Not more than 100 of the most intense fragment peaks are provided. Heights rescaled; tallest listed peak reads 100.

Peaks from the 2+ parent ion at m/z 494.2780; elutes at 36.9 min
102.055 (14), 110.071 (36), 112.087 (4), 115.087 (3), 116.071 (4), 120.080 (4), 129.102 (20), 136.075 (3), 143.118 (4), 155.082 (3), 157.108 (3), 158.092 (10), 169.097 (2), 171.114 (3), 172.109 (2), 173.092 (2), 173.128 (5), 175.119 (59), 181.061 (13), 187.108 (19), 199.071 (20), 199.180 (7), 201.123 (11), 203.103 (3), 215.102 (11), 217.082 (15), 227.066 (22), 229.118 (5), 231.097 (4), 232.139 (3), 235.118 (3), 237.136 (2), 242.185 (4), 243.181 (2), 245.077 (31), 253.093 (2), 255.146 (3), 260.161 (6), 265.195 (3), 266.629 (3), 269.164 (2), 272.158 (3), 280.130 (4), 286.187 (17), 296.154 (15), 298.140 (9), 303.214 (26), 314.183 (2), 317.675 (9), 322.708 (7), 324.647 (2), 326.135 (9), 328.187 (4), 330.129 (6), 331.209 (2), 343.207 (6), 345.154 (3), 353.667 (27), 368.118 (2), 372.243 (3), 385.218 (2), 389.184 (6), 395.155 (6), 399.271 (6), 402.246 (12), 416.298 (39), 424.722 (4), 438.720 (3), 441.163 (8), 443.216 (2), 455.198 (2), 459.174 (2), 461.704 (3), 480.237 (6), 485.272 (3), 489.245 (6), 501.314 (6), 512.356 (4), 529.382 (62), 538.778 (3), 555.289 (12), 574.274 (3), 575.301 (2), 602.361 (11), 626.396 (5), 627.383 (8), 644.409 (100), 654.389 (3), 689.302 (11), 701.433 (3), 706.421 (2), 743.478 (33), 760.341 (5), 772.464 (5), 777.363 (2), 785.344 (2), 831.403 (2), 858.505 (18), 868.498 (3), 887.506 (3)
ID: EDVDLIKR
Confidence: 0.99
Calculated monoisotopic mass: 986.5397 Da; Precursor error: +1.8 ppm; Intensity explained: 61%; Bonds covered: 7 of 7; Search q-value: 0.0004
Identified fragments: 175.119 -> y1 | 303.214 -> y2 | 416.298 -> y3 | 529.382 -> y4 | 265.195 -> y4 2+ | 644.409 -> y5 | 322.708 -> y5 2+ | 743.478 -> y6 | 372.243 -> y6 2+ | 858.505 -> y7 | 245.077 -> b2 | 459.174 -> b4 | 157.108 -> y1-H2O | 158.092 -> y1-NH3 | 286.187 -> y2-NH3 | 399.271 -> y3-NH3 | 512.356 -> y4-NH3 | 626.396 -> y5-H2O | 627.383 -> y5-NH3 | 227.066 -> b2-H2O | 326.135 -> b3-H2O | 441.163 -> b4-H2O | 102.055 -> a1 | 217.082 -> a2 | 485.272 -> p-H2O 2+ | 187.108 -> int(DV-CO) | 201.123 -> int(DL-CO) | 215.102 -> int(DV) | 229.118 -> int(DL) | 242.185 -> int(IK) | 328.187 -> int(VDL) | 330.129 -> int(DVD) | 443.216 -> int(DVDL) | 112.087 -> imm(R-NH3)

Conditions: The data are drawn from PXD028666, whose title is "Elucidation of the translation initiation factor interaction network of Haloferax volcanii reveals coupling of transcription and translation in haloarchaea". Sampled organism(s): Haloferax volcanii. Recorded for this sample: material: cytoplasmic extract, nickel affinity eluate; extract: His6-tag co-affinity isolation, tryptic digest. The digesting enzyme was trypsin. Data were collected with HCD fragmentation on LTQ Orbitrap Velos.